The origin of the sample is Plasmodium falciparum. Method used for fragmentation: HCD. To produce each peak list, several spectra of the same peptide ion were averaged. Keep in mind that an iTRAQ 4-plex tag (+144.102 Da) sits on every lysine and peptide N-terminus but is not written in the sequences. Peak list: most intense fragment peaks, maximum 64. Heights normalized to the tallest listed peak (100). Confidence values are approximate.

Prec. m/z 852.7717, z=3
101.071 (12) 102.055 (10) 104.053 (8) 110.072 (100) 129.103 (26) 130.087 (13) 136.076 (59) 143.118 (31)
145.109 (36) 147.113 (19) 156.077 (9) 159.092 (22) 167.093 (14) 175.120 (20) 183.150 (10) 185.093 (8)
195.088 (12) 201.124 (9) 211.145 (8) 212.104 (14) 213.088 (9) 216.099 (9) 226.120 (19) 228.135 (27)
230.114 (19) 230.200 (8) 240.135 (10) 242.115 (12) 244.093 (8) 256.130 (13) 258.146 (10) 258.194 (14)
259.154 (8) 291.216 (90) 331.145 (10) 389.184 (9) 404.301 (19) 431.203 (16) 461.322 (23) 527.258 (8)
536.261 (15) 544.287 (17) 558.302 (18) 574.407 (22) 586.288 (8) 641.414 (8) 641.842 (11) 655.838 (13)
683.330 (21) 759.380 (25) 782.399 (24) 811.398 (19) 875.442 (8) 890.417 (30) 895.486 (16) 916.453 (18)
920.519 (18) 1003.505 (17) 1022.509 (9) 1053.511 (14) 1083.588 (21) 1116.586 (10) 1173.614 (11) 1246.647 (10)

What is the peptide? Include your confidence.
GDNISQMLLGHYYSGSDIGIK (0.99)

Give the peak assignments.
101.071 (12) [imm(Q)] 102.055 (10) [unknown] 104.053 (8) [imm(M)] 110.072 (100) [imm(H)] 129.103 (26) [unknown] 130.087 (13) [unknown] 136.076 (59) [imm(Y)] 143.118 (31) [unknown]
145.109 (36) [cleaved tag] 147.113 (19) [unknown] 156.077 (9) [unknown] 159.092 (22) [unknown] 167.093 (14) [internal GH-CO] 175.120 (20) [unknown] 183.150 (10) [unknown] 185.093 (8) [unknown]
195.088 (12) [internal GH] 201.124 (9) [internal IS] 211.145 (8) [unknown] 212.104 (14) [unknown] 213.088 (9) [unknown] 216.099 (9) [internal SQ] 226.120 (19) [unknown] 228.135 (27) [internal NI]
230.114 (19) [unknown] 230.200 (8) [unknown] 240.135 (10) [unknown] 242.115 (12) [unknown] 244.093 (8) [unknown] 256.130 (13) [unknown] 258.146 (10) [unknown] 258.194 (14) [unknown]
259.154 (8) [unknown] 291.216 (90) [y1] 331.145 (10) [unknown] 389.184 (9) [unknown] 404.301 (19) [y2] 431.203 (16) [b3] 461.322 (23) [y3] 527.258 (8) [b4-NH3]
536.261 (15) [unknown] 544.287 (17) [b4] 558.302 (18) [unknown] 574.407 (22) [y4] 586.288 (8) [unknown] 641.414 (8) [unknown] 641.842 (11) [unknown] 655.838 (13) [b11++]
683.330 (21) [unknown] 759.380 (25) [b6] 782.399 (24) [unknown] 811.398 (19) [unknown] 875.442 (8) [unknown] 890.417 (30) [b7] 895.486 (16) [unknown] 916.453 (18) [unknown]
920.519 (18) [y8] 1003.505 (17) [b8] 1022.509 (9) [unknown] 1053.511 (14) [unknown] 1083.588 (21) [y9] 1116.586 (10) [b9] 1173.614 (11) [b10] 1246.647 (10) [y10]